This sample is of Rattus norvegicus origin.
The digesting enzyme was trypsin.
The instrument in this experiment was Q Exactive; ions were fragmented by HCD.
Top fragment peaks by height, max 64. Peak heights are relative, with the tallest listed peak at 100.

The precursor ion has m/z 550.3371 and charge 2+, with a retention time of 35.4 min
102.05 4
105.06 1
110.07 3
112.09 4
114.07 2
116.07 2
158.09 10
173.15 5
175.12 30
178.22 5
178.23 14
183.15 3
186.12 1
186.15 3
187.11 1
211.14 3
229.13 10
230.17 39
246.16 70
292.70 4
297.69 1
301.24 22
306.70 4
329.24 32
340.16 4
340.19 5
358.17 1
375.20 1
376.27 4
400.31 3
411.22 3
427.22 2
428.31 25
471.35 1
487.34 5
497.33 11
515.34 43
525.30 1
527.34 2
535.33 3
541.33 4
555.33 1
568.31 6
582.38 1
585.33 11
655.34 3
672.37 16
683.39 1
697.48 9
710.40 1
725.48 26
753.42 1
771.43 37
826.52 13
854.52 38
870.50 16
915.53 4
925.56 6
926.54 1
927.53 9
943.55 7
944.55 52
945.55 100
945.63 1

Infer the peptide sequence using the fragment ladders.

The precursor sits at m/z 550.3371 with charge 2+, so the neutral mass is 1098.660 Da.

y ladder (C-terminus first), start = water + proton (19.018):
y1 175.12: +156.10 = R
y2 246.16: +71.04 = A
y3 375.20: +129.04 = E
y5 585.33: +210.13 = a gap that may be L/I + P (this step gives no order)
y6 672.37: +87.04 = S
y7 771.43: +99.06 = V
Last y ion to MH+: 328.24 = V with the terminal +229.16

b series, read from the N-terminus, starting from a proton (1.007):
b1 329.24: +328.23 = V with the terminal +229.16
b2 428.31: +99.07 = V
b3 515.34: +87.03 = S
b5 725.48: +210.14 = a gap that may be L/I + P (this step gives no order)
b6 854.52: +129.04 = E
b7 925.56: +71.04 = A
MH+ less water exceeds the last b ion by 156.10, corresponding to R

These singly charged ions give only part of the sequence: (tmt)-VVS[210.14 Da]EAR.

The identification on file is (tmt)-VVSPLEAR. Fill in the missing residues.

210.14 Da is PL, whose residues add up to 210.137.
Calculated mass 1098.660 Da; observed 1098.660 Da.

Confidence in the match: very high, 99%
Annotated peaks: imm E = 102.05 | imm R-NH3 = 112.09 | y1-NH3 = 158.09 | y1 = 175.12 | PL-CO internal = 183.15 | VS internal = 187.11 | PL internal = 211.14 | y2-NH3 = 229.13 | whole tag = 230.17 | y2 = 246.16 | a1 = 301.24 | b1 = 329.24 | PLE internal = 340.19 | y3-NH3 = 358.17 | y3 = 375.20 | a2 = 400.31 | PLEA internal = 411.22 | SPLE internal = 427.22 | b2 = 428.31 | a3 = 487.34 | b3-H2O = 497.33 | b3 = 515.34 | precursor-H2O^2 = 541.33 | y5-NH3 = 568.31 | y5 = 585.33 | y6-NH3 = 655.34 | y6 = 672.37 | a5 = 697.48 | b5 = 725.48 | y7-H2O = 753.42 | y7 = 771.43 | a6 = 826.52 | b6 = 854.52 | b7 = 925.56